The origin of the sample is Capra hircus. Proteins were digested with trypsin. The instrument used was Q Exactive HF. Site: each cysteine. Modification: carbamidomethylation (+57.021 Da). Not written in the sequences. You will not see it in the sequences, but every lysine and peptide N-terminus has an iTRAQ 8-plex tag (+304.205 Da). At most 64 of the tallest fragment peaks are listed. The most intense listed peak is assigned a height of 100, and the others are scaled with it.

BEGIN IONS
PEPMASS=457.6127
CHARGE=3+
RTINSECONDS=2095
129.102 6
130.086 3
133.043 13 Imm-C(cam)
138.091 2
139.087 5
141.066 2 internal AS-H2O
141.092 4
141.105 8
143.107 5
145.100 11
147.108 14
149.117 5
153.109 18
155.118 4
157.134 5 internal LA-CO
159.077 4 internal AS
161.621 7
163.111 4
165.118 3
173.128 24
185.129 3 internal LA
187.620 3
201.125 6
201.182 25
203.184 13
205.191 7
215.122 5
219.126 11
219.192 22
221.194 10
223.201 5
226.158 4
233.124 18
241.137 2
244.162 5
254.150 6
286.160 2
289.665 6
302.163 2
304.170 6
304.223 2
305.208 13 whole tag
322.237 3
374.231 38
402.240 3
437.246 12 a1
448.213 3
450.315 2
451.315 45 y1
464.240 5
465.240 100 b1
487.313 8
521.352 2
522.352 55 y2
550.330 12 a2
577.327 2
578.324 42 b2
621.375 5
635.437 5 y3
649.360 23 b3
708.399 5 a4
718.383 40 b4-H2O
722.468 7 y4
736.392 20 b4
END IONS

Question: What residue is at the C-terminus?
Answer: That is lysine (K).

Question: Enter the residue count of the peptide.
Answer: 7 residues in total.

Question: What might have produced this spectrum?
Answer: CLASIAK
Reliability: almost certain

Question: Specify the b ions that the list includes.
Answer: b1, b2, b3 and b4.

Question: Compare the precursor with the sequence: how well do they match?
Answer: Theoretical m/z 457.6144; mass error -3.6 ppm.

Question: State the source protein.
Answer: Serotransferrin (TF, Q29443, Bos taurus), residues 663 to 669; number of other genes with the same peptide: 3.

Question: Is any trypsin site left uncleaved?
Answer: Missed sites: 0.